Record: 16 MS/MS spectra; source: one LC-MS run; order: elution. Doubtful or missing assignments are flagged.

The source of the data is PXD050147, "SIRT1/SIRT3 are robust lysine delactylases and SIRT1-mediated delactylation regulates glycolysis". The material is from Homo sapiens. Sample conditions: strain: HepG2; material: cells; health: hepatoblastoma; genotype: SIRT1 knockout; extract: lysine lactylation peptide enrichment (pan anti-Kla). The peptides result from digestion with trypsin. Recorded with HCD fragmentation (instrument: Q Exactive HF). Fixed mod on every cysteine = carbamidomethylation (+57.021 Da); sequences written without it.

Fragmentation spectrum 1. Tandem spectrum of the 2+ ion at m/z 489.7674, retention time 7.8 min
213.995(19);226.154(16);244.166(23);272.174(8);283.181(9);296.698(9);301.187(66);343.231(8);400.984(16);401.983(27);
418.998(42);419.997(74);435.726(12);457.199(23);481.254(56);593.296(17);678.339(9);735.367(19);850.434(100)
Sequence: KGK(+72.02)YEGPK - 90%
Error: +2.1 ppm | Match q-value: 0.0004 | Protein: 5'-nucleotidase domain-containing protein 1 (NT5DC1, Q5TFE4) | Position in protein: 357-364
Annotation: [(226.154, "y2-H2O"), (244.166, "y2"), (301.187, "y3"), (481.254, "p-NH3^2"), (593.296, "y5"), (678.339, "b5"), (735.367, "b6"), (850.434, "y7")]

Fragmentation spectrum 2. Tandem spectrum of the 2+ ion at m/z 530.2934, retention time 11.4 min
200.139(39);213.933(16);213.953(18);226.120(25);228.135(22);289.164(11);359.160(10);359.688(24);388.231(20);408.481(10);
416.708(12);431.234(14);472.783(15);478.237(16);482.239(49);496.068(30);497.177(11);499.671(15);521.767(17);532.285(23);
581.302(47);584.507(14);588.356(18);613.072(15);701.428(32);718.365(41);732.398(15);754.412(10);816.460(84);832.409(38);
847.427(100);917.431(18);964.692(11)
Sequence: DKDLK(+72.02)VNR - 90%
Error: +0.2 ppm | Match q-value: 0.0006 | Protein: GPALPP motifs-containing protein 1 (GPALPP1, Q8IXQ4) | Position in protein: 304-311
Annotation: [(226.120, "b2-H2O"), (289.164, "y2"), (359.160, "b3"), (388.231, "y3"), (472.783, "y7^2"), (588.356, "y4"), (701.428, "y5"), (754.412, "b6-NH3"), (816.460, "y6")]

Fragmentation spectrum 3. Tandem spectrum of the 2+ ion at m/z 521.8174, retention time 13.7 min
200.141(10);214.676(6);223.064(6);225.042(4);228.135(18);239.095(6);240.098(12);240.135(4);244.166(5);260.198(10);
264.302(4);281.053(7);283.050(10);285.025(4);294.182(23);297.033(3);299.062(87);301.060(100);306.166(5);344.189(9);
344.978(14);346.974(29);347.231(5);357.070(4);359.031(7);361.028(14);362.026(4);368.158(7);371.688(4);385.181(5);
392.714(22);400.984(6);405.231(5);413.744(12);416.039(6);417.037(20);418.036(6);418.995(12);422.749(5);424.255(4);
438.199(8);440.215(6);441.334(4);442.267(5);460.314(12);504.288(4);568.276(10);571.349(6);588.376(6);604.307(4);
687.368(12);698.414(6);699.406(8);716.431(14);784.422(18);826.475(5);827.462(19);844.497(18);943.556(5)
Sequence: VVQQQK(+72.02)LK - 40%
Annotation: [(260.198, "y2"), (422.749, "y6^2"), (460.314, "y3"), (571.349, "y4-NH3"), (588.376, "y4"), (699.406, "y5-NH3"), (716.431, "y5"), (827.462, "y6-NH3"), (844.497, "y6"), (943.556, "y7")]

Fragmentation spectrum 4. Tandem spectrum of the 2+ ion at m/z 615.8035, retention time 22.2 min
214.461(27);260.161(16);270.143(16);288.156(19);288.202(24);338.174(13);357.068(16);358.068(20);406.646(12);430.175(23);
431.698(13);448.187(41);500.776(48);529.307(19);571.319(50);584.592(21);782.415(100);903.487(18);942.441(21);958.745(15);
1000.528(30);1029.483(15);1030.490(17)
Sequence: K(+72.02)SCPNPGEIR at M+1 - 90%
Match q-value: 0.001 | Protein: Complement decay-accelerating factor (CD55, P08174) | Position in protein: 161-170
Annotation: [(260.161, "a2"), (270.143, "b2-H2O"), (288.156, "b2"), (288.202, "y2"), (430.175, "b3-H2O"), (448.187, "b3"), (571.319, "y5"), (782.415, "y7"), (942.441, "y8"), (1029.483, "y9"), (1030.490, "y9 iso1")]

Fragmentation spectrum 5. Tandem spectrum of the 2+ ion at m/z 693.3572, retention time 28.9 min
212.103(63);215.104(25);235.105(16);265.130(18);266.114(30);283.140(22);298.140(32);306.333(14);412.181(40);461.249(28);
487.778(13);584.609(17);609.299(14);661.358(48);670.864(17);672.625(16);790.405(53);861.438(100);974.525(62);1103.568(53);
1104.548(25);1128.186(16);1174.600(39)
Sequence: NPAELAEK(+72.02)SQAR - 90%
Error: +3.7 ppm | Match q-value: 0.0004 | Protein: Ataxin-1-like (ATXN1L, P0C7T5) | Position in protein: 382-393
Annotation: [(212.103, "b2"), (265.130, "b3-H2O"), (266.114, "b3-NH3"), (283.140, "b3"), (298.140, "int(PAE)"), (412.181, "b4"), (461.249, "y4"), (661.358, "y5"), (790.405, "y6"), (861.438, "y7"), (974.525, "y8"), (1103.568, "y9"), (1174.600, "y10")]

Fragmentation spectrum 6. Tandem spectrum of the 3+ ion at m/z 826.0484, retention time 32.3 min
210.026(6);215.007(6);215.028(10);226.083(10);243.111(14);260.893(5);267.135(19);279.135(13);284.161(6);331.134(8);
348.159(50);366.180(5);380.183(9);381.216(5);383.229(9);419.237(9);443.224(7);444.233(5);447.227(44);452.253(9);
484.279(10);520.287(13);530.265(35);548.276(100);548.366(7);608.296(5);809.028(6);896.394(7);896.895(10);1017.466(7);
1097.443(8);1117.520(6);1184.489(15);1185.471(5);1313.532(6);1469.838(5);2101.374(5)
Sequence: NQK(+72.02)NKPGPNIESGNEDDDASFK - 40%
Annotation: [(226.083, "b2-NH3"), (243.111, "b2"), (279.135, "b4^2"), (366.180, "int(PGPN)"), (381.216, "y3"), (443.224, "b3"), (452.253, "y4"), (896.394, "y17^2"), (896.895, "y17^2 iso1"), (1017.466, "y19^2"), (1097.443, "y10"), (1117.520, "y20^2"), (1184.489, "y11"), (1313.532, "y12")]

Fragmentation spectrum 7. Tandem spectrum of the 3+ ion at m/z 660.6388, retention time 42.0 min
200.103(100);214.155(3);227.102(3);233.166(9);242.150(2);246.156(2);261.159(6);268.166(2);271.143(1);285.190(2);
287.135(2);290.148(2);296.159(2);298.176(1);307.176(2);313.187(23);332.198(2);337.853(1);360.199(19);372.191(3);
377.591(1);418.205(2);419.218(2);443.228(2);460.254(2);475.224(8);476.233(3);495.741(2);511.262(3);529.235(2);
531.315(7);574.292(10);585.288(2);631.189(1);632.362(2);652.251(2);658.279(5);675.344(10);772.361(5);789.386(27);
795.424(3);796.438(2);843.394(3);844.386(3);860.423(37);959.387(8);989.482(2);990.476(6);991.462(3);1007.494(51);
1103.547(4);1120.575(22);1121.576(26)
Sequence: NREEEWDPEYTPKSK(+72.02) - 25% or NREEEWDPEYTPK(+72.02)SK - 15%
Annotation (top candidate): [(511.262, "y8^2"), (529.235, "b4"), (531.315, "y4"), (632.362, "y5"), (658.279, "b5"), (795.424, "y6"), (959.387, "b7")]

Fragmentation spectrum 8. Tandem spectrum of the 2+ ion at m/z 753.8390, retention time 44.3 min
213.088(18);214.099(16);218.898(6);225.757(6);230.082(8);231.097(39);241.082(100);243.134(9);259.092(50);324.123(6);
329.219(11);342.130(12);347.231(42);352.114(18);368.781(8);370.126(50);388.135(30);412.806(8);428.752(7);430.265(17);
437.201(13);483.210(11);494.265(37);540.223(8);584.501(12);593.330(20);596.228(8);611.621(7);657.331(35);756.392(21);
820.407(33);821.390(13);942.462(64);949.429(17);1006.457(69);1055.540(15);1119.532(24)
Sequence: EEELGEYYM(+15.99)K(+72.02)K - 90%
Error: +2.6 ppm | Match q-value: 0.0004 | Protein: Transcription elongation factor SPT5 (SUPT5H, O00267) | Position in protein: 134-144
Annotation: [(231.097, "a2"), (241.082, "b2-H2O"), (243.134, "int(EL)"), (259.092, "b2"), (329.219, "y2-H2O"), (347.231, "y2"), (370.126, "b3-H2O"), (388.135, "b3"), (430.265, "y3-CH4SO"), (483.210, "b4-H2O"), (494.265, "y3"), (540.223, "b5-H2O"), (593.330, "y4-CH4SO"), (657.331, "y4"), (756.392, "y5-CH4SO"), (820.407, "y5"), (942.462, "y7-CH4SO"), (949.429, "y6"), (1006.457, "y7"), (1055.540, "y8-CH4SO"), (1119.532, "y8")]

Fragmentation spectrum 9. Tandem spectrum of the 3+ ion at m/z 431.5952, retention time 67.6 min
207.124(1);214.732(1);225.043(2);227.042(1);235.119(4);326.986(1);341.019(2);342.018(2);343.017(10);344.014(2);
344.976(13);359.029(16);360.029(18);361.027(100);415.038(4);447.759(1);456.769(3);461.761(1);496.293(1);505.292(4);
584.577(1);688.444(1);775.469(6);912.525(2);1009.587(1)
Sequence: IGLPHSIK(+72.02)LSR - 35%
Annotation: [(447.759, "y7-H2O^2"), (456.769, "y7^2"), (496.293, "y8-H2O^2"), (505.292, "y8^2"), (688.444, "y5"), (775.469, "y6"), (912.525, "y7"), (1009.587, "y8")]

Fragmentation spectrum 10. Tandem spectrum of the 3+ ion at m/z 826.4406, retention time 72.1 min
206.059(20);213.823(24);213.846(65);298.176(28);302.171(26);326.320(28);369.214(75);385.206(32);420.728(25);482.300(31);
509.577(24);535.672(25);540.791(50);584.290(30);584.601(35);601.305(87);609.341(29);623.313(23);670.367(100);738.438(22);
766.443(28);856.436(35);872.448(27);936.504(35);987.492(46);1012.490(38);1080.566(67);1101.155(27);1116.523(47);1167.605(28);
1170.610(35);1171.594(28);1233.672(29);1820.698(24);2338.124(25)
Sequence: TK(+72.02)TIHLPEQLKEDGTLPTNNR - 40%
Annotation: [(302.171, "b2"), (369.214, "int(GTLP)"), (385.206, "b3-H2O"), (584.290, "y5-NH3"), (601.305, "y5"), (766.443, "b6"), (856.436, "y15^2"), (872.448, "y8"), (987.492, "y9"), (1116.523, "y10"), (1233.672, "b10")]

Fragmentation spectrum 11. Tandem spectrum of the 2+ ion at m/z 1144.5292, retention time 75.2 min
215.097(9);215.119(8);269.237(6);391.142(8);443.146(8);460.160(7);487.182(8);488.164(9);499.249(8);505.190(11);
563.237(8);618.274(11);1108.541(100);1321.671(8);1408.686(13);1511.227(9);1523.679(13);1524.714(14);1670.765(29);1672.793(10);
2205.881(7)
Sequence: SSDTNIFDSNVPSNK(+72.02)SNFSR - 40%
Annotation: [(391.142, "b4"), (487.182, "b5-H2O"), (488.164, "b5-NH3"), (499.249, "int(PSNK(+72.02))"), (505.190, "b5"), (618.274, "b6"), (1108.541, "y9"), (1321.671, "y11"), (1408.686, "y12"), (1523.679, "y13"), (1670.765, "y14")]

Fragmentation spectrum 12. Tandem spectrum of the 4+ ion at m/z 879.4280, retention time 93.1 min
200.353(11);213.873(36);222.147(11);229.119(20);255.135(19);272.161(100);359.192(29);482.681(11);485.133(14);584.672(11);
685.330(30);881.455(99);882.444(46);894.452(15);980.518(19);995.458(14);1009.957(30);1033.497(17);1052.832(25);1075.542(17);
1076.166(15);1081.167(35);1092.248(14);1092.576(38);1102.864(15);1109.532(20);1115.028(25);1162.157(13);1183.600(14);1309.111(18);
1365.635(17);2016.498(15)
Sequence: AK(+72.02)SGPEAALYSHPLPESCLGEHEVPVPSYYR at M+2 - 40%
Annotation: [(229.119, "int(EV)"), (255.135, "b2-NH3"), (272.161, "b2"), (359.192, "b3"), (685.330, "y5"), (881.455, "y7"), (980.518, "y8"), (1009.957, "y17^2"), (1081.167, "y29^3"), (1115.028, "y19^2")]

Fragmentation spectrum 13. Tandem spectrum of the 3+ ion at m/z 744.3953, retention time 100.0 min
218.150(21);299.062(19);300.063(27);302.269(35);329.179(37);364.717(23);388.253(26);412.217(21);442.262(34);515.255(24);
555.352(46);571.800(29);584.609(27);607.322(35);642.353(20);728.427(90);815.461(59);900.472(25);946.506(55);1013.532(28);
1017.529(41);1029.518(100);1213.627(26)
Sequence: K(+72.02)GAILSEEELAAMSPTAAAVAK at M+1 - 90%
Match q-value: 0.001 | Protein: Nucleoprotein TPR (TPR, P12270) | Position in protein: 366-387
Annotation: [(218.150, "y2"), (329.179, "b3"), (364.717, "y8^2"), (388.253, "y4"), (412.217, "int(PTAAA)"), (442.262, "b4"), (515.255, "b9^2"), (555.352, "b5"), (571.800, "b10^2"), (607.322, "b11^2"), (728.427, "y8"), (815.461, "y9"), (900.472, "b8"), (946.506, "y10"), (1017.529, "y11"), (1029.518, "b9"), (1213.627, "b11")]

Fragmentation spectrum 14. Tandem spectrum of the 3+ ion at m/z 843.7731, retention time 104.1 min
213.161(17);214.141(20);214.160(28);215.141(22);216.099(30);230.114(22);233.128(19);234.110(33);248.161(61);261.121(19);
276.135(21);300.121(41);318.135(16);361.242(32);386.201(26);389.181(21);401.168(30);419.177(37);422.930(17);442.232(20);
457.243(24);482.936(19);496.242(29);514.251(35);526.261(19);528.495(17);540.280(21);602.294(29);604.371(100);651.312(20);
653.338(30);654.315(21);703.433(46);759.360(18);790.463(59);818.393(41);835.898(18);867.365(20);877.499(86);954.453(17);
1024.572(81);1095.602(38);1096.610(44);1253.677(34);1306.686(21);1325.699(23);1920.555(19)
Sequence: TSETLSQAGQK(+72.02)ASAAFSSVGSVITK at M+2 - 90%
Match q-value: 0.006 | Protein: Tumor protein D52 (TPD52, P55327) | Position in protein: 139-163
Annotation: [(213.161, "int(VI)"), (215.141, "int(TL)"), (216.099, "int(SQ)"), (230.114, "int(ASA)"), (248.161, "y2"), (300.121, "b3-H2O"), (318.135, "b3"), (361.242, "y3"), (386.201, "int(GQK(+72.02))"), (401.168, "b4-H2O"), (419.177, "b4"), (457.243, "int(AGQK(+72.02))"), (514.251, "b5-H2O"), (602.294, "b11^2"), (604.371, "y6"), (703.433, "y7"), (790.463, "y8"), (818.393, "b8"), (877.499, "y9"), (1024.572, "y10"), (1095.602, "y11"), (1096.610, "y11 iso1"), (1253.677, "y13"), (1306.686, "y14-H2O")]

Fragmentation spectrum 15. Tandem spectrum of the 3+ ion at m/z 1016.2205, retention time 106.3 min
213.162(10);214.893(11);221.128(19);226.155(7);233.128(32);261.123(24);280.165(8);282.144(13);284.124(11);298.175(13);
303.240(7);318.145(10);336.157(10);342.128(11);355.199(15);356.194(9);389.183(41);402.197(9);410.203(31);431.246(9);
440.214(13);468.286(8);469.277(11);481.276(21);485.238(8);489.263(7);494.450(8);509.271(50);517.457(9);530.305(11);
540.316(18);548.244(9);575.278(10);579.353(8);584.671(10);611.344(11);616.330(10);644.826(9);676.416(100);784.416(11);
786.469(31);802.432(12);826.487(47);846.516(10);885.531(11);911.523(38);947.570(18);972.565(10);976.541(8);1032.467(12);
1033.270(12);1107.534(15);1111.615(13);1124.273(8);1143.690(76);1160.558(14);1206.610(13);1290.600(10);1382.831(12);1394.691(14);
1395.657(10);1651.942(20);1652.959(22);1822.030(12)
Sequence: TFSWASVTSK(+72.02)NLPPSGAVPVTGIPPHVVK at M+1 - 40%
Annotation: [(221.128, "a2"), (280.165, "int(PVT-H2O)"), (282.144, "int(PPS)"), (298.175, "int(PVT)"), (318.145, "b3-H2O"), (336.157, "b3"), (355.199, "int(PVTG)"), (402.197, "int(SK(+72.02)N)"), (410.203, "int(PPSGA)"), (468.286, "int(PVTGI)"), (509.271, "int(PPSGAV)"), (575.278, "b10-H2O^2"), (579.353, "y5"), (676.416, "y6"), (826.487, "y17^2"), (846.516, "y8"), (947.570, "y9"), (1143.690, "y11"), (1394.691, "b12"), (1651.942, "y17"), (1652.959, "y17 iso1")]

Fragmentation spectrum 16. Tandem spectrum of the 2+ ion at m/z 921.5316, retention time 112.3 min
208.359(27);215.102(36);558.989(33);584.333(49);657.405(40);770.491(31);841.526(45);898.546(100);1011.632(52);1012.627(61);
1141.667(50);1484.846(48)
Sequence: VGISSGK(+72.02)EIGALLQQLR at M+1 - 40%
Annotation: [(657.405, "y5"), (770.491, "y6"), (841.526, "y7"), (898.546, "y8"), (1011.632, "y9"), (1012.627, "y9 iso1"), (1484.846, "y13")]